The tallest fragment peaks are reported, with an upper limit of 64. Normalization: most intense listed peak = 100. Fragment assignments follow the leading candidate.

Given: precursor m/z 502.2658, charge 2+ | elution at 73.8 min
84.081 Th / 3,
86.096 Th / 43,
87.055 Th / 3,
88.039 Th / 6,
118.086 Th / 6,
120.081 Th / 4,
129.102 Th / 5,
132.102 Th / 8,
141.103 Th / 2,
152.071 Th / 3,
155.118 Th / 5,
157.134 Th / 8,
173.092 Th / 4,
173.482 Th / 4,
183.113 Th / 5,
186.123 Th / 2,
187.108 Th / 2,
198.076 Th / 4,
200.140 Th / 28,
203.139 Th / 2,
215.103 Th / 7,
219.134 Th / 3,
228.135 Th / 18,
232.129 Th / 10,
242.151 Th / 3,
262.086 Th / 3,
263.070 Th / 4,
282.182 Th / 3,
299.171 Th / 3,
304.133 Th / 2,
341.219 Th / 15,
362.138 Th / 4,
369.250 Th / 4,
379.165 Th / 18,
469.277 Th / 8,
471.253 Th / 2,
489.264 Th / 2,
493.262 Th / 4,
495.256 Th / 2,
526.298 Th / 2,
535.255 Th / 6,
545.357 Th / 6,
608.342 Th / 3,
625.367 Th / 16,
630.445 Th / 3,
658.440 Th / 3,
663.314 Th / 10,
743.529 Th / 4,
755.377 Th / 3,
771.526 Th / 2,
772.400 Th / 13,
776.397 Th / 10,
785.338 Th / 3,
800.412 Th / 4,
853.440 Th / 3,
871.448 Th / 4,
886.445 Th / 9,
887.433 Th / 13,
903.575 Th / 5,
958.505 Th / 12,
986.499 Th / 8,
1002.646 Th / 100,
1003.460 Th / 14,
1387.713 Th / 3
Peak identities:
  86.10 imm L/I
  200.14 a2
  228.14 b2
  379.17 y3
  625.37 b6
  341.22 b3
  772.40 b7
  776.40 y7
  663.31 y6
  232.13 y2
  886.45 b8
  469.28 b4
  215.10 y2-NH3
  118.09 y1
  535.26 y5
  362.14 y3-NH3
  493.26 parent-H2O++
  262.09 M[Oxidation]N internal
  87.06 a1
  755.38 b7-NH3
  242.15 LQ internal
  608.34 b6-NH3
  299.17 LQG internal
  526.30 b5
  471.25 y5-CH4SO
  304.13 GVM[Oxidation] internal
ID: NLLQGVM[Oxidation]NV
Certainty: very strong, 99%
Modifications: oxidation on M7
Mass error: +0.2 ppm
Protein match: Vacuolar protein sorting-associated protein 53 homolog (VPS53, Q5VIR6)
Protein positions: 176-184
Protein's organism: Homo sapiens
Neutral mass: 1002.517 Da
Residues whose order the peaks leave open: N1-L2

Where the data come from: Taxon: Homo sapiens. Recorded for this sample: run type: fraction series; strain: SK-N-MC expressing HLA-A*02:01; material: cells; health: Ewing sarcoma; treatment: untreated; extract: HLA class I peptides (bb7.2 immunoprecipitation); fraction: 10. Data were acquired on peptides that had not been treated with a protease. Instrument: Orbitrap Fusion.